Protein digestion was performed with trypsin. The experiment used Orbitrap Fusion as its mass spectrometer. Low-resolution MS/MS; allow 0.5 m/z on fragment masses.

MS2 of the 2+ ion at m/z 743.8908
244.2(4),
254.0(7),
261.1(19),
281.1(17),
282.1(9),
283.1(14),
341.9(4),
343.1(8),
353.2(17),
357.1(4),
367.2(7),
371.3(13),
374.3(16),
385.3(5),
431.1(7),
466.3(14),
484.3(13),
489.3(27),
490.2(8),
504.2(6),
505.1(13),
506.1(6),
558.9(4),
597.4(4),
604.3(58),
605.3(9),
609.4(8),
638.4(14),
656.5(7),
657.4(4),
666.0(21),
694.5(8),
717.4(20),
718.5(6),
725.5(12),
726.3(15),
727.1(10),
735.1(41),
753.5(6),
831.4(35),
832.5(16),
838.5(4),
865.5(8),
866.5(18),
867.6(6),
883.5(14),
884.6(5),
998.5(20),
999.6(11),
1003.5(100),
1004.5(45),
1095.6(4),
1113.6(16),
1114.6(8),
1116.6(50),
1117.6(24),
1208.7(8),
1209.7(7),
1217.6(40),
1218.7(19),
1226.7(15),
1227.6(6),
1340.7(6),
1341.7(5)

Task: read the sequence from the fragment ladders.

The precursor sits at m/z 743.8908 with charge 2+, so the neutral mass is 1485.767 Da.

The y series goes from the C-terminus, and its starting value is water plus a proton (19.018):
y2 261.1: +242.1 = possibly E + L/I, or K/Q + N (order not shown)
y3 374.3: +113.2 = L/I
y4 489.3: +115.0 = D
y5 604.3: +115.0 = D
y6 717.4: +113.1 = L/I
y7 831.4: +114.0 = N
y8 1003.5: +172.1 = D(+57.02)
y9 1116.6: +113.1 = L/I
y10 1217.6: +101.0 = T
From: last y ion; to: whole peptide (MH+); difference: 269.2 = possibly L/I + R (order not shown)

b series, reading in from the N-terminus, initial value a proton (1.007):
b ion 371.3: +370.3 = residues not identified by this step
b ion 484.3: +113.0 = L/I
b ion 656.5: +172.2 = D(+57.02)
b ion 883.5: +227.0 = possibly A + R, or K/Q + V, or L/I + N (order not shown)
b ion 998.5: +115.0 = D
b ion 1113.6: +115.1 = D
b ion 1226.7: +113.1 = L/I
b ion 1340.7: +114.0 = N
MH+ minus water minus the last b ion: 128.1 = K/Q

Together the steps give <269.2>TLD(cam)NLDDLN(K/Q), with each open stretch written as its mass. Leu and Ile weigh the same, so both are written L.

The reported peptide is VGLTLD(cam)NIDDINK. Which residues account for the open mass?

VGL accounts for the 269.2 gap (calc. 269.174).
The peptide's calculated mass is 1485.767 Da.

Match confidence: 90%
Peak identities:
y8 1003.5
y5 604.3
y9 1116.6
y8 M+1 1004.5
prec-H2O++ 735.1
y10 1217.6
y7 831.4
y4 489.3
y9 M+1 1117.6
y11++ 666.0
y6 717.4
b9 998.5
y2 261.1
y10 M+1 1218.7
b8-NH3 866.5
b4-H2O 353.2
b10 1113.6
y7 M+1 832.5
y3 374.3
b11 1226.7
b5-H2O 466.3
b8 883.5
b6-H2O 638.4
b4 371.3
b5 484.3
b9 M+1 999.6
y5 M+1 605.3
b11-H2O 1208.7
b10 M+1 1114.6
b8-H2O 865.5
y10++ 609.4
y12++ 694.5
y4 M+1 490.2
b6 656.5
b12 1340.7
b11 M+1 1227.6
b8-NH3 M+1 867.6
y6 M+1 718.5
b7-NH3 753.5
b12 M+1 1341.7
b8 M+1 884.6
b10-H2O 1095.6
y9++ 558.9
y2-NH3 244.2